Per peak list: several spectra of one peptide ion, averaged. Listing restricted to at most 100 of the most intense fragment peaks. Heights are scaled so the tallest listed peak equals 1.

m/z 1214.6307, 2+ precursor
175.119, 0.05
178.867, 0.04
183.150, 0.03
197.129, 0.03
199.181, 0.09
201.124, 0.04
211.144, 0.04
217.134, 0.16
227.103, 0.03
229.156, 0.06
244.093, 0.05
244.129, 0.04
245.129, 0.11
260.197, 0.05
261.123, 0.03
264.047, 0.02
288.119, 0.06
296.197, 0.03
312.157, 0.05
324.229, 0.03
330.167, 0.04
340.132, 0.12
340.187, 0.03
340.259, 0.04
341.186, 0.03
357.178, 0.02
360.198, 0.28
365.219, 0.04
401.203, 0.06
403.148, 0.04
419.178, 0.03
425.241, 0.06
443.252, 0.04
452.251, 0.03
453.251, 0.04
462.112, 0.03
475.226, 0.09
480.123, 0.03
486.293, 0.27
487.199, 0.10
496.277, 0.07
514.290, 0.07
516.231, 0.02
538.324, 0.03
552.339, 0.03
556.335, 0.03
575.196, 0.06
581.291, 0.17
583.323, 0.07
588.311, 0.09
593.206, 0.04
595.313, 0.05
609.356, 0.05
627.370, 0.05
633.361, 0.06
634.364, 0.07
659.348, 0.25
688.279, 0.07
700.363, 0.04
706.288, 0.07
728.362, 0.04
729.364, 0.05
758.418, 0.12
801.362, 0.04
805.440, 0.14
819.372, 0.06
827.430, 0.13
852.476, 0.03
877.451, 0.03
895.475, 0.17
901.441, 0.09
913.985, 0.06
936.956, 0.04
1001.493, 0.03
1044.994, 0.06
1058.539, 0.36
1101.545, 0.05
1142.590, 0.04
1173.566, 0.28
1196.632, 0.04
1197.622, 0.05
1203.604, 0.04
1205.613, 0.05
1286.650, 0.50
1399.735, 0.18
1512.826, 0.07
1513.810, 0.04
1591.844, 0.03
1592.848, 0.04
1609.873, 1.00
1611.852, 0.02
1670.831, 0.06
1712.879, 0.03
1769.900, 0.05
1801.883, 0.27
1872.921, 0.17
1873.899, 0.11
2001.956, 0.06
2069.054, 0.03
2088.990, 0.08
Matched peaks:
175.12	y1
360.20	y3
475.23	y4
758.42	y7
895.48	y8
1058.54	y9
1173.57	y10
1286.65	y11
1399.74	y12
700.36	y12 2+
1512.83	y13
1609.87	y14
805.44	y14 2+
2001.96	y17
1001.49	y17 2+
2088.99	y18
1044.99	y18 2+
1101.55	y19 2+
340.26	b3
588.31	b5
659.35	b6
819.37	b7
1142.59	b10
1670.83	b14
1769.90	b15
2069.05	b18
877.45	y8-H2O
1591.84	y14-H2O
1592.85	y14-NH3
801.36	b7-H2O
199.18	a2
1205.61	p-H2O 2+
183.15	int PL-CO
201.12	int LS
211.14	int PL
324.23	int PLI
552.34	int PLILD
1513.81	y13 13C
Match: LLLSE(+31.99)AC(+57.02)PLILDYHVALDNAR, 99%
Organism: Escherichia coli
Residues the ladder does not order: A16-L17, N19-A20

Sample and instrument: Taxon: Escherichia coli. Frag. method: HCD.